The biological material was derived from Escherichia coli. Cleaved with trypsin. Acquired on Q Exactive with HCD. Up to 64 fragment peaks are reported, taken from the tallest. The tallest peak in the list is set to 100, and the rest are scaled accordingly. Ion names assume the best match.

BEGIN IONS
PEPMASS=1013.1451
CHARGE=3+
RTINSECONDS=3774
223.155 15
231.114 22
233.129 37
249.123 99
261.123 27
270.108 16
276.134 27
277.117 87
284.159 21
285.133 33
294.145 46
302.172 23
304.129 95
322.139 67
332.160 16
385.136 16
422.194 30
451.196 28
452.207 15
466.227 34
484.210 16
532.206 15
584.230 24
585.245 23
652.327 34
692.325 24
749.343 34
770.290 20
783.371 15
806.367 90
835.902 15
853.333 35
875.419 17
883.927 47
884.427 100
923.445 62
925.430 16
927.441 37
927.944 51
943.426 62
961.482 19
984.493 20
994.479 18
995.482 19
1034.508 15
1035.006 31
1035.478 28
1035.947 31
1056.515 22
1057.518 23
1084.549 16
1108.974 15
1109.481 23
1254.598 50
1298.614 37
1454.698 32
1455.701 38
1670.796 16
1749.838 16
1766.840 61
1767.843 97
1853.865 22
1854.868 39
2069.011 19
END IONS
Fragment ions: int TF at 249.123; y17 isotope at 1767.843; b2-H2O at 304.129; y8 at 806.367; b2 at 322.139; y9 at 943.426; y17 at 1766.840; y18++ isotope at 927.944; y17++ at 883.927; a2 at 294.145; b17 isotope at 1854.868; y14 isotope at 1455.701; y12 at 1298.614; y18++ at 927.441; b7-H2O at 853.333; y4 at 466.227; y7 at 749.343; y14 at 1454.698; y20++ isotope at 1035.006; b3-H2O at 451.196; b4 at 584.230; y6 at 692.325; int TVT at 302.172; y10 isotope at 1057.518; int TF-H2O at 231.114; y10 at 1056.515; b17 at 1853.865; int TVT-H2O at 284.159; b6 at 770.290; y17-NH3++ at 875.419; y17-NH3 at 1749.838; y20++ at 1034.508; y15-NH3++ at 783.371
Sequence: (+57.02)-YTFDGETVTLSPSQGVNQLHGGPEGFDK
Estimated confidence: moderate, 75%
Also possible: n/a